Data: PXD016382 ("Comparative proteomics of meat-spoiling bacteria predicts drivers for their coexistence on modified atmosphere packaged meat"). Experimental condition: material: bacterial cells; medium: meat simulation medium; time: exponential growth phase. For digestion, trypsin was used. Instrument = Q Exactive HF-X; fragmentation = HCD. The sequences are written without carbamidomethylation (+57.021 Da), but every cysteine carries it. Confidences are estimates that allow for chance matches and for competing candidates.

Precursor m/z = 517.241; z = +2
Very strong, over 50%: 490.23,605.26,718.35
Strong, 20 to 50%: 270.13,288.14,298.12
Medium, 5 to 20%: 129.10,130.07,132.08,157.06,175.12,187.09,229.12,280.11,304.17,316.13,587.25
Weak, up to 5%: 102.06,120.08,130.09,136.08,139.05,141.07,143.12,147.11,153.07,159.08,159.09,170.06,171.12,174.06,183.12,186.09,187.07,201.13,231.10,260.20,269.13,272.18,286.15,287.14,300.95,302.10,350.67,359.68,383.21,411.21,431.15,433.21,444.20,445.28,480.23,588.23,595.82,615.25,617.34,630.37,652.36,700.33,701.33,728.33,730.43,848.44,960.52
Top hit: EWIDGEER
Probability correct: 99%
Calculated mass: 1032.4512 Da; Source protein: Anaerobic ribonucleoside-triphosphate reductase (nrdD, A0AAW9K2U6); Taxon: Carnobacterium maltaromaticum; Order not fixed by the main ion series: E1-W2
Ions assigned: a1+ (102.06), internal GE-CO (159.08), imm(W) (159.09), y1+ (175.12), internal GE (187.07), internal ID-CO (201.13), internal ID (229.12), y2-NH3+ (287.14), a2+ (288.14), b2-H2O+ (298.12), internal DGE (302.10), y2+ (304.17), b2+ (316.13), y6-H2O++ (350.67), y6++ (359.68), b3-H2O+ (411.21), internal DGEE (431.15), y3+ (433.21), y7-NH3++ (444.20), y4+ (490.23), y5-H2O+ (587.25), y5-NH3+ (588.23), y5+ (605.26), y6-H2O+ (700.33), y6-NH3+ (701.33), y6+ (718.35)